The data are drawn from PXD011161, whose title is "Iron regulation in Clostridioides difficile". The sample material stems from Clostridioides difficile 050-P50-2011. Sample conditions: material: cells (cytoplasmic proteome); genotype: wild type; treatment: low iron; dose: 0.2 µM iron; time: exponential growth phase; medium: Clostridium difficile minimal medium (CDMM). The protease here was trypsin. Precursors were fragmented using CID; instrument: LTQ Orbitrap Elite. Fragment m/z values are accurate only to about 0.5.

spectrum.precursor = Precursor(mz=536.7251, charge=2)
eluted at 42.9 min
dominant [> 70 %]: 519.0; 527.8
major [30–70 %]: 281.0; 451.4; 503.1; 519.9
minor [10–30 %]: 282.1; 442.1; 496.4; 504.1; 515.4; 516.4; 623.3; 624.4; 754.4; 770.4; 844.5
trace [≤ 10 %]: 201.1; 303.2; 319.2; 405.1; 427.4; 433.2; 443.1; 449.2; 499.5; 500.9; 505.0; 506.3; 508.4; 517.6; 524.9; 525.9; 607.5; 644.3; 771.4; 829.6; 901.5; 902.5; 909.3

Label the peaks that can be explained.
[(623.3, "y5"), (770.4, "y6"), (901.5, "y7"), (451.4, "y7++"), (303.2, "b3"), (433.2, "b4-NH3"), (909.3, "b8-NH3"), (527.8, "prec-H2O++"), (771.4, "y6 isotope")]

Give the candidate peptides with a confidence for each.
GNMFDDVM(+15.99)K
Posterior probability: 0.85
Other contenders: GNM(+15.99)FDDVMK (0.10)